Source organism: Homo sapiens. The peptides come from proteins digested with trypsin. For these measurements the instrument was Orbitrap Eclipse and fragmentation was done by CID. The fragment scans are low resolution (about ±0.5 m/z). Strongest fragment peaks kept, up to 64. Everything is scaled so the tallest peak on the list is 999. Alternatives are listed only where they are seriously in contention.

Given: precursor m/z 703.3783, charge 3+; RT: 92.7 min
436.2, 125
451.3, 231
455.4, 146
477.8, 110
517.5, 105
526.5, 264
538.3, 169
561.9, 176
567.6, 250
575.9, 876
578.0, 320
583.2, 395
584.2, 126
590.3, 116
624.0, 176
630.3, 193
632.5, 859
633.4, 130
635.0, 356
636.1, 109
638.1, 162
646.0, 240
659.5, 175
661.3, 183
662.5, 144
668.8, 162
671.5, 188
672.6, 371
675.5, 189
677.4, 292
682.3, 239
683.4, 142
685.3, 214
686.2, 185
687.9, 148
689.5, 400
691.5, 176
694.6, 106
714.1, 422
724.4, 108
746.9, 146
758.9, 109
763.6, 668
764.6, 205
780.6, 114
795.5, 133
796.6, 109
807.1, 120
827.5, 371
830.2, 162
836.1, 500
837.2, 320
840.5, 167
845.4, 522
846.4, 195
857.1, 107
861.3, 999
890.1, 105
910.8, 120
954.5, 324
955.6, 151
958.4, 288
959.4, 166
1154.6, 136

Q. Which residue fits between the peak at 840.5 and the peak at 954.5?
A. Spacing 114.0 -> asparagine (N), residue mass 114.0.

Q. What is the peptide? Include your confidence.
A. [TMTpro]-SATIYNPVIYVFM[Oxidation]NR
Confidence: 99%
Also possible: none found

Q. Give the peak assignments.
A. 436.2 is y3 | 526.5 is b7^2 | 575.9 is b8^2 | 578.0 is y9^2 | 583.2 is y4 | 584.2 is y4+i | 632.5 is b9^2 | 635.0 is y10^2 | 677.4 is b4 | 682.3 is y5 | 714.1 is b10^2 | 763.6 is b11^2 | 840.5 is b5 | 845.4 is y6 | 846.4 is y6+i | 954.5 is b6 | 955.6 is b6+i | 958.4 is y7 | 959.4 is y7+i | 1154.6 is y9

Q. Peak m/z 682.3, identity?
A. For m/z 682.3, the assignment is y5: the last 5 residues (VFMNR), charge 1+.

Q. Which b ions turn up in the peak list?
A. b4, b5, b6, b7, b8, b9, b10 and b11.

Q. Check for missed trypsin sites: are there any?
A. No, none.